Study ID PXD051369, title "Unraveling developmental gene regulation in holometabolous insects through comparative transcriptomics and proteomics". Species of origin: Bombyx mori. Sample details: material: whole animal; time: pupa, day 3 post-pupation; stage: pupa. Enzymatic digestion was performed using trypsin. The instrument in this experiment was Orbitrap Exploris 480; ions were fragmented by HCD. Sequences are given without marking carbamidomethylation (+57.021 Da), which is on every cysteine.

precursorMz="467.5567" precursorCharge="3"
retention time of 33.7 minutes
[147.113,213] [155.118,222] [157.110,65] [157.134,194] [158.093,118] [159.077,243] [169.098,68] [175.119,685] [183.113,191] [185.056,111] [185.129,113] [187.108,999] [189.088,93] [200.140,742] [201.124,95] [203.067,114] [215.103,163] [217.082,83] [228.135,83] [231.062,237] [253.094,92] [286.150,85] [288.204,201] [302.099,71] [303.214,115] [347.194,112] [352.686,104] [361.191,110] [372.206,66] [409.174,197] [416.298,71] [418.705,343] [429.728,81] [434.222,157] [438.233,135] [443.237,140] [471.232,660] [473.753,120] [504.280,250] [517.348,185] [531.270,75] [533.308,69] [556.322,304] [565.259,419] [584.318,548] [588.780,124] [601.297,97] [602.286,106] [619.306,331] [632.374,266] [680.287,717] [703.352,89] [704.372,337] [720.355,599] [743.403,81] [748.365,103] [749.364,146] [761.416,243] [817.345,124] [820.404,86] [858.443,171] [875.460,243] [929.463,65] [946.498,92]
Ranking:
- RQGELHDMMQR, firm, 99%
Theoretical neutral mass: 1399.6449 Da; Error: +2.4 ppm; Explained intensity: 34%; Bonds covered: 6 of 10; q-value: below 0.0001; Neutral mass: 1399.648 Da
Marked peaks:
y1-H2O+	157.110
y1-NH3+	158.093
y1+	175.119
y2-NH3+	286.150
b6++	361.191
y6++	409.174
b7++	418.705
y3+	434.222
a4+	443.237
b4+	471.232
a5+	556.322
y4+	565.259
b5+	584.318
y5+	680.287
y6+	817.345